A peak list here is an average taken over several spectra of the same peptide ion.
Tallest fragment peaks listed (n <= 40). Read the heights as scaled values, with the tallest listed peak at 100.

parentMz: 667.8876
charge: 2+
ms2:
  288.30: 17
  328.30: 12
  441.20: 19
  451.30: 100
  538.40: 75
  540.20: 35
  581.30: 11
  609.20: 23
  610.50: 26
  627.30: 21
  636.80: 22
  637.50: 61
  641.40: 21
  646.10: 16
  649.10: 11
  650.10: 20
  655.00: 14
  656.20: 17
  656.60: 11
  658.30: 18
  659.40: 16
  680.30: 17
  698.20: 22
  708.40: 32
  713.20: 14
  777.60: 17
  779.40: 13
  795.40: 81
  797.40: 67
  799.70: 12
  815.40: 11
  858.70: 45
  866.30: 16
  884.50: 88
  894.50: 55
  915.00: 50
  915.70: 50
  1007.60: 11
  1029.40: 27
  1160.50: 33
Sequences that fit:
- DVLLVSAVSYLR (0.99)
Molecular formula: C61H103N15O18
Interpreted peaks: y2 = 288.30; b3 = 328.30; b4 = 441.20; y3 = 451.30; y4 = 538.40; b5 = 540.20; y11(2+) = 610.50; b6 = 627.30; y5 = 637.50; b7-18 = 680.30; y6 = 708.40; b8-18 = 779.40; y7 = 795.40; b8 = 797.40; b9 = 884.50; y8 = 894.50; y9 = 1007.60; b11 = 1160.50

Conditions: Sample origin: Schizosaccharomyces pombe. Method used for fragmentation: CID. Expect fragment mass errors of up to 0.5 m/z.